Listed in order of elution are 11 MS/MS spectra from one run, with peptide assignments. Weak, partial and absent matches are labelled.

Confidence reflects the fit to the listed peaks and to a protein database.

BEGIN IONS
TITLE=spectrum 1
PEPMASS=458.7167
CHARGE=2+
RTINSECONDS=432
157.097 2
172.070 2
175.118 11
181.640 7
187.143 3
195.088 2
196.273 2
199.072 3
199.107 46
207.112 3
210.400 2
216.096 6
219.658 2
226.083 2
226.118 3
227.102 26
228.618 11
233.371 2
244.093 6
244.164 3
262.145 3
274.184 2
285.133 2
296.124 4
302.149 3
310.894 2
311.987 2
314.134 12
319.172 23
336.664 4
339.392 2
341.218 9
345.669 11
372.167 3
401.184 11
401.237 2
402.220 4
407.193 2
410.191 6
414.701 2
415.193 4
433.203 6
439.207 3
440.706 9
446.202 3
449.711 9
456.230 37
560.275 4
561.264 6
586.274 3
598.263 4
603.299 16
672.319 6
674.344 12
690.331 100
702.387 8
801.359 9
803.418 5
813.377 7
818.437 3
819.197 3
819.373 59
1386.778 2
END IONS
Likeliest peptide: PESFHGSR [99%]
Mass error: -1.1 ppm
Measured neutral mass: 915.419 Da
Cleavage: one end was not made by the enzyme
Peak assignments: y(1) = 175.118 | internal HG = 195.088 | a(2) = 199.107 | b(2) = 227.102 | y(4)^2+ = 228.618 | internal FH = 285.133 | b(3)-18 = 296.124 | y(5)^2+ = 302.149 | b(3) = 314.134 | y(3) = 319.172 | y(6)-18^2+ = 336.664 | y(6)^2+ = 345.669 | internal SFH = 372.167 | y(7)-18^2+ = 401.184 | y(7)^2+ = 410.191 | y(4)-17 = 439.207 | p-18^2+ = 449.711 | y(4) = 456.230 | y(5)-17 = 586.274 | b(5) = 598.263 | y(5) = 603.299 | y(6)-18 = 672.319 | y(6) = 690.331 | y(7)-18 = 801.359 | y(7) = 819.373

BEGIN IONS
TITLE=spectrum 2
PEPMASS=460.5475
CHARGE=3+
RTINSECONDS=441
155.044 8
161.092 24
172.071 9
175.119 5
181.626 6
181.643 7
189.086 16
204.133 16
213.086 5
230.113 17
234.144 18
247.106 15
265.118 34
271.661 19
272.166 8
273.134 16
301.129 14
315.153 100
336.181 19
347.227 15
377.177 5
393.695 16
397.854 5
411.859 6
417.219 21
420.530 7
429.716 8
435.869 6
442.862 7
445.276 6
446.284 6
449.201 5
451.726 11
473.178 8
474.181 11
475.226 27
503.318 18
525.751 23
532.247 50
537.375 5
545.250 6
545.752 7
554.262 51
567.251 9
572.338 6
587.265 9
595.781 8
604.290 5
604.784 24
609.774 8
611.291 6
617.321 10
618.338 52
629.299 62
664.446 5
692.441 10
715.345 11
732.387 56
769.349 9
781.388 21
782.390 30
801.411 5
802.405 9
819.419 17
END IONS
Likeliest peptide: GNTGTYDENRPR [99%]
Mass error: -1.4 ppm
Measured neutral mass: 1378.621 Da
Peak assignments: b(2)-17 = 155.044 | b(2) = 172.071 | y(1) = 175.119 | y(4)^2+ = 271.661 | y(5)^2+ = 336.181 | y(6)^2+ = 393.695 | y(7)^2+ = 475.226 | y(8)^2+ = 525.751 | y(9)-18^2+ = 545.250 | y(9)-17^2+ = 545.752 | y(9)^2+ = 554.262 | y(10)-18^2+ = 595.781 | y(10)^2+ = 604.784 | y(6)-17 = 769.349

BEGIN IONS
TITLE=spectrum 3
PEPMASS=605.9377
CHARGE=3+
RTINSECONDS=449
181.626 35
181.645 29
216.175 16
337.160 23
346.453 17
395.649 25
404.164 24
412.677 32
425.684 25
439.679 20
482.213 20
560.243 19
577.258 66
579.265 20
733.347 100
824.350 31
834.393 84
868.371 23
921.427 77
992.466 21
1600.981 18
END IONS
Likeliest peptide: MNHVNNNASTGVNDNSK [90%]
Mass error: -2.9 ppm
Measured neutral mass: 1814.791 Da
Cleavage: one end was not made by the enzyme
Peak assignments: b(7)-17^2+ = 404.164 | b(7)^2+ = 412.677 | b(8)-17^2+ = 439.679 | b(4) = 482.213 | y(5) = 577.258 | y(7) = 733.347 | b(7) = 824.350 | y(8) = 834.393 | y(9) = 921.427 | y(10) = 992.466

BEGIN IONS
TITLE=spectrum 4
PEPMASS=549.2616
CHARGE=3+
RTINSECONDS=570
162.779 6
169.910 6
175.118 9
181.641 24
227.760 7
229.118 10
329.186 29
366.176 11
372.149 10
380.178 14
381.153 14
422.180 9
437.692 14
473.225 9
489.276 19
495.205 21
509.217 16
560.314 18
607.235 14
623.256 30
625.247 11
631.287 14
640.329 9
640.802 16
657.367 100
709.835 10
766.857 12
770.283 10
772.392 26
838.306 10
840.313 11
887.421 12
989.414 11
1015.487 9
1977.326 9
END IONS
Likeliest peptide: IDHAGHQN[Deamidated]DPASQVR [99%]
Mass error: +1.5 ppm
Measured neutral mass: 1644.763 Da
Peak assignments: y(1) = 175.118 | b(2) = 229.118 | y(6)^2+ = 329.186 | b(3) = 366.176 | b(7)^2+ = 380.178 | internal HQN[Deamidated] = 381.153 | b(8)^2+ = 437.692 | y(13)^3+ = 473.225 | y(4) = 489.276 | b(9)^2+ = 495.205 | y(5) = 560.314 | b(6) = 631.287 | y(12)^2+ = 640.802 | y(6) = 657.367 | y(7) = 772.392 | y(8) = 887.421 | b(9) = 989.414 | y(9) = 1015.487

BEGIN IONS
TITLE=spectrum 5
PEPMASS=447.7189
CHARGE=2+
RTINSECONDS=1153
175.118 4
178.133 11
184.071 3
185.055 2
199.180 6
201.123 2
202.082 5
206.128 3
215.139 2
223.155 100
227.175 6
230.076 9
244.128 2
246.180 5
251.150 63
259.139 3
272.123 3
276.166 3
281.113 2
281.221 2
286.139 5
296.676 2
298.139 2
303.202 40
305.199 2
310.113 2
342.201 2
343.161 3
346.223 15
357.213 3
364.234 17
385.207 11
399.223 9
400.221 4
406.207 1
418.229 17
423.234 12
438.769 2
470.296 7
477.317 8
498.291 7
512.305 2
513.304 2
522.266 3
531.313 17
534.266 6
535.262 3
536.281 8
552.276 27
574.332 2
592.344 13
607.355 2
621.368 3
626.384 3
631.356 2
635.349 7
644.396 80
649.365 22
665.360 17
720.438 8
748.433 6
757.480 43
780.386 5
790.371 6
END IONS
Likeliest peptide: NDIEFTR [90%]
Mass error: -1.2 ppm
Measured neutral mass: 893.423 Da
Cleavage: one end was not made by the enzyme
Peak assignments: y(1) = 175.118 | a(2) = 202.082 | b(2) = 230.076 | y(2)-17 = 259.139 | y(2) = 276.166 | b(3) = 343.161 | y(3)-17 = 406.207 | y(3) = 423.234 | y(4)-18 = 534.266 | y(4) = 552.276 | y(5) = 665.360 | y(6) = 780.386

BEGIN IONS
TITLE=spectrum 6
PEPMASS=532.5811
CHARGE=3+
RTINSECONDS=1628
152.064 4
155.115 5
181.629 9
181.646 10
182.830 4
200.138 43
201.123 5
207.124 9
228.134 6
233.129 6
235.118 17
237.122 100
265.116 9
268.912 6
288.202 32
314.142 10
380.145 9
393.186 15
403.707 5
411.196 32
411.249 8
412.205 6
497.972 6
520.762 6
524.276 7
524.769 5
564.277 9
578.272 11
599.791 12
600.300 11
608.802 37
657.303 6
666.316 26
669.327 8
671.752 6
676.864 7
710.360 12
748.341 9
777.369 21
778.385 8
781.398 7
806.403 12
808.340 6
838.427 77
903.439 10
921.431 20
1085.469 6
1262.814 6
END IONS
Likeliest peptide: TYDPESHELIPHSA [85%]
Mass error: -3.1 ppm
Measured neutral mass: 1594.721 Da
Cleavage: one end was not made by the enzyme
Peak assignments: a(2) = 237.122 | b(2) = 265.116 | y(3) = 314.142 | b(3) = 380.145 | y(4)-18 = 393.186 | y(4) = 411.196 | y(5) = 524.276 | y(11)-18^2+ = 599.791 | y(11)^2+ = 608.802 | y(12)-18^2+ = 657.303 | y(12)^2+ = 666.316

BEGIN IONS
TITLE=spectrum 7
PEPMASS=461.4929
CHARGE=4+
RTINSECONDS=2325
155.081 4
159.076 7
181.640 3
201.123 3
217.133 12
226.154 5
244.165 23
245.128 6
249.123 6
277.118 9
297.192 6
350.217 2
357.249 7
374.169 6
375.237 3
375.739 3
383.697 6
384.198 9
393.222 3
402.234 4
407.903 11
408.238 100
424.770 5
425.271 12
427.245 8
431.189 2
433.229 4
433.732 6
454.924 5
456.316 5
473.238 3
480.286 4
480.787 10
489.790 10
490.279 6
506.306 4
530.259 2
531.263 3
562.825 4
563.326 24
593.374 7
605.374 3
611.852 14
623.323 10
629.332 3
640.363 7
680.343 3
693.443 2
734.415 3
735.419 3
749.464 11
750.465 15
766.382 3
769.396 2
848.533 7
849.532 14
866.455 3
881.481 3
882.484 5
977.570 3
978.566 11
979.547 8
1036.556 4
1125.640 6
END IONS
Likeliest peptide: EALGLNPPHGLDMHITK [35%]
Measured neutral mass: 1841.942 Da
Peak assignments: y(4)-18 = 480.286 | y(11)^2+ = 623.323 | y(5) = 629.332 | y(12)^2+ = 680.343

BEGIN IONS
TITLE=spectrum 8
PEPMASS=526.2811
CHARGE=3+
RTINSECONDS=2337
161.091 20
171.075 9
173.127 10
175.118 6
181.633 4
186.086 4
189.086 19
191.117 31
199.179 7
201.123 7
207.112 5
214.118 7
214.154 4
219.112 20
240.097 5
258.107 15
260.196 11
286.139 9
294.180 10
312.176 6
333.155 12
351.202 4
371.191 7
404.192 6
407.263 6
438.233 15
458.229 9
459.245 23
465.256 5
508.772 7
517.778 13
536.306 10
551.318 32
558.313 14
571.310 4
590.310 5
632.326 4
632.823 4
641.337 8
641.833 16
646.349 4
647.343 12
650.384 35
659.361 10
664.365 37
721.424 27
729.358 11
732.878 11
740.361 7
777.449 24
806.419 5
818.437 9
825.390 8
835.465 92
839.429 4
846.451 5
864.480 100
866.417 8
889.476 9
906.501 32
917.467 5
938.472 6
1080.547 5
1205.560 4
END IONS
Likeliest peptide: none found
Measured neutral mass: 1575.821 Da

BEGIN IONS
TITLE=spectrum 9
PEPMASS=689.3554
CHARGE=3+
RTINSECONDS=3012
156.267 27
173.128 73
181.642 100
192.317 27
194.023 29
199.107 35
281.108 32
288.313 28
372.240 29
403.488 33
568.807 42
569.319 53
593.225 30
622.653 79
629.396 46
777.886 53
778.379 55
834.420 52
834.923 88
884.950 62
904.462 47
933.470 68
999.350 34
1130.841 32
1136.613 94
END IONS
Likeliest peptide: SLPTLDSSEPC[Carbamidomethyl]HIEVILR [90%]
Mass error: -3.4 ppm
Measured neutral mass: 2065.044 Da
Cleavage: one end was not made by the enzyme
Peak assignments: a(2) = 173.128 | y(9)^2+ = 568.807 | y(16)^3+ = 622.653 | y(5) = 629.396 | y(13)^2+ = 777.886 | y(14)^2+ = 834.420 | y(14)^2+ iso1 = 834.923 | y(15)^2+ = 884.950 | y(16)^2+ = 933.470 | y(9) = 1136.613

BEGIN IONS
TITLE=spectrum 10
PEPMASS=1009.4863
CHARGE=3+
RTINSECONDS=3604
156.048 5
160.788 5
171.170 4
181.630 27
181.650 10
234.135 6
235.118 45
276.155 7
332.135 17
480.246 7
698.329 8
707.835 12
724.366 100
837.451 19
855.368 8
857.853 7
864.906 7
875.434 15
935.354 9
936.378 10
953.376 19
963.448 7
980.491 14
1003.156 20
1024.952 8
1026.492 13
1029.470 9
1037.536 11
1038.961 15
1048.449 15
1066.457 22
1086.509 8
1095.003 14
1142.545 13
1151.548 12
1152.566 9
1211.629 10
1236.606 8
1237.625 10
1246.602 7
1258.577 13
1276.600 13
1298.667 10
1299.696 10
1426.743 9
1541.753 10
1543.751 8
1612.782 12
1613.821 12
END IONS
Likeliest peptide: HPDWSNTDIPIHADGASGGFIIPFGFEK isolated at M+1 [90%]
Measured neutral mass: 3025.437 Da (M+1 peak)
Peak assignments: b(2) = 235.118 | y(2) = 276.155 | b(3)-18 = 332.135 | y(4) = 480.246 | b(12)-18^2+ = 698.329 | y(6) = 724.366 | y(7) = 837.451 | y(17)^2+ = 875.434 | b(8)-18 = 935.354 | b(8) = 953.376 | y(19)^2+ = 980.491 | p-18^3+ = 1003.156 | b(20)-18^2+ = 1029.470 | b(9)-18 = 1048.449 | b(9) = 1066.457 | b(21)-17^2+ = 1086.509 | b(21)^2+ = 1095.003 | b(22)-18^2+ = 1142.545 | b(22)^2+ = 1151.548 | y(11) = 1211.629 | y(24)-18^2+ = 1236.606 | b(11)-18 = 1258.577 | b(11) = 1276.600 | y(12) = 1298.667 | y(14) = 1426.743 | y(15) = 1541.753 | y(16) = 1612.782

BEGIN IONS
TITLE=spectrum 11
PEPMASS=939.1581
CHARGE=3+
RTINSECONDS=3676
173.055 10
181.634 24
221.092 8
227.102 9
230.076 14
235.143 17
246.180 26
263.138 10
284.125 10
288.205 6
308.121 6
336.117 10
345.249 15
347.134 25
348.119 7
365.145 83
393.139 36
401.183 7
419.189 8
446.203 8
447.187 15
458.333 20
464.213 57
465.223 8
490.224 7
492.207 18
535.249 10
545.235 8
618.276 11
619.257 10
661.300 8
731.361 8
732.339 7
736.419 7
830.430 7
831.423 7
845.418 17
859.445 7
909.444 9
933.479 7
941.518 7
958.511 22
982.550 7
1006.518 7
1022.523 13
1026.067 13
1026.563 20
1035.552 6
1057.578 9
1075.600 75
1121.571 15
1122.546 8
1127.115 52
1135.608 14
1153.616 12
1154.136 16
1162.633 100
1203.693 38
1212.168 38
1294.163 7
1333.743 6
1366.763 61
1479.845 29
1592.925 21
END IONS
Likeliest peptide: GN[Deamidated]GYVATTSEEILLYKPEIYDIVVK [98%]
Mass error: -1.9 ppm
Measured neutral mass: 2814.452 Da
Peak assignments: b(2) = 173.055 | internal GY = 221.092 | internal PE = 227.102 | b(3) = 230.076 | internal YV-28 = 235.143 | y(2) = 246.180 | internal YV = 263.138 | internal N[Deamidated]GY = 336.117 | y(3) = 345.249 | a(4) = 365.145 | b(4) = 393.139 | y(4) = 458.333 | a(5) = 464.213 | b(5) = 492.207 | b(6)-18 = 545.235 | internal PEIYD = 618.276 | internal PEIYDI = 731.361 | y(6) = 736.419 | p-17^3+ = 933.479 | y(16)^2+ = 982.550 | y(17)^2+ = 1026.067 | y(17)^2+ iso1 = 1026.563 | y(9) = 1075.600 | y(19)^2+ = 1127.115 | y(20)^2+ = 1162.633 | y(10) = 1203.693 | y(21)^2+ = 1212.168 | y(11) = 1366.763 | y(12) = 1479.845 | y(13) = 1592.925

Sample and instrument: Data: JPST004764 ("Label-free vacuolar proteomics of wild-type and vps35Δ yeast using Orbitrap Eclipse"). Sample: Saccharomyces cerevisiae. The sample: strain: BY4741; material: isolated vacuoles; genotype: vps35 deletion; time: stationary phase. The sample was digested using trypsin. The spectra come from Orbitrap Eclipse, and fragmentation was by HCD.